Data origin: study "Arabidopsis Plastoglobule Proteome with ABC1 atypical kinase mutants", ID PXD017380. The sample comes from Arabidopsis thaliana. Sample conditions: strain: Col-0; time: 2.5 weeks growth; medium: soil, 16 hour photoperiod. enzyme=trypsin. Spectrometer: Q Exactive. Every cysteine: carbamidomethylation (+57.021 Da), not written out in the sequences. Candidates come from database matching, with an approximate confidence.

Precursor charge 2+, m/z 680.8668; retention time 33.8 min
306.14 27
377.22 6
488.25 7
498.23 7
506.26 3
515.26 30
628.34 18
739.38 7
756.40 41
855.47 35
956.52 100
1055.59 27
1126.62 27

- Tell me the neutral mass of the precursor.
  Taking the proton mass 1.00728 off the m/z and then multiplying by 2 gives 1359.719 Da.

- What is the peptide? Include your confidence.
  YAAVTVQLPGGER (confident)

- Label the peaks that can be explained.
  * 515.26 = y5
* 628.34 = y6
* 756.40 = y7
* 855.47 = y8
* 956.52 = y9
* 1055.59 = y10
* 1126.62 = y11
* 506.26 = b5
* 498.23 = y5-17
* 739.38 = y7-17
* 488.25 = b5-18

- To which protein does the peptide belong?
  Oxygen-evolving enhancer protein 1-1, chloroplastic (PSBO1, P23321), residues 196 to 208; the same sequence is also encoded elsewhere (other genes: 5).

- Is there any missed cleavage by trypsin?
  No missed sites.

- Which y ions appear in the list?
  y5, y6, y7, y8, y9, y10 and y11.